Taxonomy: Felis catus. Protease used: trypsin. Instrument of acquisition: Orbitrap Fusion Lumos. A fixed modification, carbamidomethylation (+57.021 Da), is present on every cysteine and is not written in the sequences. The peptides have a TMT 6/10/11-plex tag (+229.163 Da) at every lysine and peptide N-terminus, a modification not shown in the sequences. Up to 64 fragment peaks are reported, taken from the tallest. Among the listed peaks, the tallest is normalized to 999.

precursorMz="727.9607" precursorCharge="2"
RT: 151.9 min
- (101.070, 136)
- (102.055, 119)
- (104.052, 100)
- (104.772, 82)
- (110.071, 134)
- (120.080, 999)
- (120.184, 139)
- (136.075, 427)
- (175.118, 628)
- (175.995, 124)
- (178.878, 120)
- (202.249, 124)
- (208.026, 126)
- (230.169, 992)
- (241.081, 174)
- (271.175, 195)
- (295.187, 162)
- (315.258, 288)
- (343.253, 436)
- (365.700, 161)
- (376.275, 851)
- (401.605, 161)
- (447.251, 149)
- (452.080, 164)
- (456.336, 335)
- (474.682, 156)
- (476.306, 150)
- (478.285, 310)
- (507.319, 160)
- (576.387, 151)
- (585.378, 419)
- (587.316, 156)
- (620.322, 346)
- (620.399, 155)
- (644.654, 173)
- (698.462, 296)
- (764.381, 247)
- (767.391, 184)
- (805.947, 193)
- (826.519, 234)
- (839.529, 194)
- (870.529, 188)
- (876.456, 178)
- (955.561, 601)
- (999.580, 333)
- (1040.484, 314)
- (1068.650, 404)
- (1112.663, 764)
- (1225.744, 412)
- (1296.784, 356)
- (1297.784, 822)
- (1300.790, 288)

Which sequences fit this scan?
LLELQELVLR
Confidence in the match: secure

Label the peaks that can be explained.
101.07 [imm(Q)]; 102.06 [imm(E)]; 175.12 [y1]; 230.17 [intact tag]; 271.18 [y2-NH3]; 315.26 [a1]; 343.25 [b1]; 456.34 [b2]; 585.38 [b3]; 698.46 [b4]; 826.52 [b5]; 870.53 [y7]; 955.56 [b6]; 999.58 [y8]; 1068.65 [b7]; 1112.66 [y9]

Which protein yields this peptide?
Golgin subfamily A conserved domain-containing protein (A0ABI8ADE8), residues 891 to 900; number of other genes with the same peptide: 4.

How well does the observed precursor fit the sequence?
Theory gives m/z 727.9608; the error is then -0.2 ppm.